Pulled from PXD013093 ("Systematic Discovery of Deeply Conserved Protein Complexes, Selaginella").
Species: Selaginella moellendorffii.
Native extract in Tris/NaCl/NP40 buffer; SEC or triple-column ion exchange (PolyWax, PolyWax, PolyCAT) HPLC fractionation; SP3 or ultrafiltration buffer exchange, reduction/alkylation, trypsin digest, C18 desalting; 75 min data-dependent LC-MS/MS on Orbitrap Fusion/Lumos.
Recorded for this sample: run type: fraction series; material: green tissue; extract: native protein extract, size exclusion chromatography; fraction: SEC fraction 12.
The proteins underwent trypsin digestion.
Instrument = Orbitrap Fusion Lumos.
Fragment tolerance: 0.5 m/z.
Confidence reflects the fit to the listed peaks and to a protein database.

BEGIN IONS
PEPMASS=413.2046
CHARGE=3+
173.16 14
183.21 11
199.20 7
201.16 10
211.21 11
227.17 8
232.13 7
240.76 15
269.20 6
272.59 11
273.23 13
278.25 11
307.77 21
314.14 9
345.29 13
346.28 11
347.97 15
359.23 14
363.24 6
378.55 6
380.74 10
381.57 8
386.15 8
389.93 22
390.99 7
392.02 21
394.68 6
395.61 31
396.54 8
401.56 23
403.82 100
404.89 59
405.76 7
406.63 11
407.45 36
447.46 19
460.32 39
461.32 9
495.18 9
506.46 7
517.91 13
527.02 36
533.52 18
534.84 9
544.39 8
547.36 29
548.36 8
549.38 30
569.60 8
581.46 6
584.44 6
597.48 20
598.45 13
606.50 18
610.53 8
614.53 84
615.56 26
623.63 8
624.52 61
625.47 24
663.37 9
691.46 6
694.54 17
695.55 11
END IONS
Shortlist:
* GKGPGM[+15.9949]FSDIGR - 0.99
PTMs: oxidation on M6; Mass error: -0.1 ppm; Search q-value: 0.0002; Protein match: Uncharacterized protein (SELMODRAFT_156847, D8SN26); Protein positions: 2-13; Order taken from the database: G1-K2, G3-G5, G11-R12
Fragment matches: [(199.20, "b5++"), (232.13, "y2"), (345.29, "y3"), (347.97, "y6++"), (389.93, "b8++"), (407.45, "precursor-H2O+++"), (447.46, "b9++"), (460.32, "y4"), (461.32, "y4 isotope"), (527.02, "y10++"), (544.39, "b6"), (547.36, "y5"), (548.36, "y5 isotope"), (691.46, "b7"), (694.54, "y6")]